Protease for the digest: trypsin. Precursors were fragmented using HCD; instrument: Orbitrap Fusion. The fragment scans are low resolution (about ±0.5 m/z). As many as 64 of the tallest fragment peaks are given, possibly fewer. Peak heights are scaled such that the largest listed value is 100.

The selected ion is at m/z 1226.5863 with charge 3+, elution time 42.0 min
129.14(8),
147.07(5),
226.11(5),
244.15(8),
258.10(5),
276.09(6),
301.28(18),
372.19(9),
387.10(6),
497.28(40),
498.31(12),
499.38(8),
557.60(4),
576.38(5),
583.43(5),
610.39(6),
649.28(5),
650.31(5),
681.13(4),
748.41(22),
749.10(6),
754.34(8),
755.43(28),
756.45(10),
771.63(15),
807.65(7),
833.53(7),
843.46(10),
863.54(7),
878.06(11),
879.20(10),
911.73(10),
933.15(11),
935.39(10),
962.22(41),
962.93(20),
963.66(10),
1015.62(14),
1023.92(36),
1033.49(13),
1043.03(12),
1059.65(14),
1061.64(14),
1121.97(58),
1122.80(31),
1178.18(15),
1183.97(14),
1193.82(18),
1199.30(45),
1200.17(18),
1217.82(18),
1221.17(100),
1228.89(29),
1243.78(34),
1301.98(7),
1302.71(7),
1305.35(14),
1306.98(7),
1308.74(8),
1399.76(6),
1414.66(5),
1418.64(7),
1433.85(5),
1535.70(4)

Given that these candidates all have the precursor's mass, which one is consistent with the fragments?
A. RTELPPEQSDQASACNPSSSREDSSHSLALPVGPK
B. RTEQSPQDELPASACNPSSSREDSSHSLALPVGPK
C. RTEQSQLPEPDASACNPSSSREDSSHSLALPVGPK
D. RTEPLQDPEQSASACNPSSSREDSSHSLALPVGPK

C, peptide RTEQSQLPEPDASACNPSSSREDSSHSLALPVGPK.

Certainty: 0.99
Matched peaks: 1121.97: b21 2+; 1199.30: y24 2+; 962.22: b27 3+; 497.28: y5; 1023.92: b29 3+ or y20-H2O 2+; 1243.78: b23 2+; 748.41: b21 3+; 301.28: y3; 1178.18: b34 3+; 1305.35: y26 2+; 1033.49: y20 2+; 498.31: y5 isotope; 933.15: b26 3+; 843.46: b7; 129.14: a1 or y1-H2O; 244.15: y2; 863.54: y9-H2O; 807.65: b15 2+; 387.10: b3; 610.39: y6; 1433.85: b27-H2O 2+; 226.11: y2-H2O; 147.07: y1